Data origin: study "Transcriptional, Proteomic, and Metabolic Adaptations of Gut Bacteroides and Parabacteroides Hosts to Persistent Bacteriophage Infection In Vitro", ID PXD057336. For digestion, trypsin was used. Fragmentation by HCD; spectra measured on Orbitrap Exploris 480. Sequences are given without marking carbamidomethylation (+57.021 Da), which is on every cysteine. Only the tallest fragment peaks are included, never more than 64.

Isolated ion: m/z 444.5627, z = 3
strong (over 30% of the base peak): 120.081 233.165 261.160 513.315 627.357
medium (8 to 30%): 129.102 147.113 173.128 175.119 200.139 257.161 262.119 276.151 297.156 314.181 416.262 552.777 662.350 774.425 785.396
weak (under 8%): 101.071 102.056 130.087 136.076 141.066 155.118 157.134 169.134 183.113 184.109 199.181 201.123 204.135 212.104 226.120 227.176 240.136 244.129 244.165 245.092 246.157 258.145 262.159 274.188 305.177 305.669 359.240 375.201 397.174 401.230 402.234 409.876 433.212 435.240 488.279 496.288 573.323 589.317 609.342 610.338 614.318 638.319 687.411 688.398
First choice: NIGMDRDELLR (90%)
Elemental formula: C54H94N18O19S
Calculated mass: 1330.6663 Da
Share of listed intensity explained: 25%
Bonds covered: 3 of 10
Stretches of unproven order: N1-I2, G3-D5, R6-L10
Fragment matches: 627.36 -> y5-18, 552.78 -> y9^2, 257.16 -> a3, 200.14 -> a2, 175.12 -> y1, 314.18 -> y5-18^2, 401.23 -> y6^2, 102.06 -> immonium E
Apparently also in the isolation window: LFNPGIAR, charge 2, m/z 444.26; its peaks: 246.16 -> y2, 261.16 -> b2, 359.24 -> y3, 375.20 -> b3, 416.26 -> y4, 513.32 -> y5, 774.43 -> y7